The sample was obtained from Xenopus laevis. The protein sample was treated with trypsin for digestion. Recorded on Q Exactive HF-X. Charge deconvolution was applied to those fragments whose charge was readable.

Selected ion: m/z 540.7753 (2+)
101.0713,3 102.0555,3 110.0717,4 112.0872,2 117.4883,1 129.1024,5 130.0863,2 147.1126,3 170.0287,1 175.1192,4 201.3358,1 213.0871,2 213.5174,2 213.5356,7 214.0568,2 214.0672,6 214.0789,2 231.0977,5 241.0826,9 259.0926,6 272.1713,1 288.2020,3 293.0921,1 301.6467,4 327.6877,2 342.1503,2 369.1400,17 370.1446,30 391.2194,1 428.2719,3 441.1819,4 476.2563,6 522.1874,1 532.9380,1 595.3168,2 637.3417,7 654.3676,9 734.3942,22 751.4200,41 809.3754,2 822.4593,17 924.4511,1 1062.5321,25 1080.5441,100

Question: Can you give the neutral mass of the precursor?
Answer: First m/z − 1.00728, then × 2: 1079.536 Da.

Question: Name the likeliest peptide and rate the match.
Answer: EEAPPERPR, very strong

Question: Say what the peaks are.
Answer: 102.0555 a1, 112.0872 immonium R-NH3, 175.1192 y1, 231.0977 a2, 241.0826 b2-H2O, 259.0926 b2, 272.1713 y2, 327.6877 y5++, 428.2719 y3, 476.2563 y8++, 637.3417 y5-NH3, 654.3676 y5, 734.3942 y6-NH3, 751.4200 y6, 809.3754 b7, 822.4593 y7, 1080.5441 prec

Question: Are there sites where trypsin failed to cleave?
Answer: No, none.

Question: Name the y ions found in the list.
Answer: y1, y2, y3, y5, y6, y7 and y8.

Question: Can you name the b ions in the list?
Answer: b2 and b7.

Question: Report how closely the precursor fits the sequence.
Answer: The error is +0.1 ppm, given a calculated m/z of 540.7753.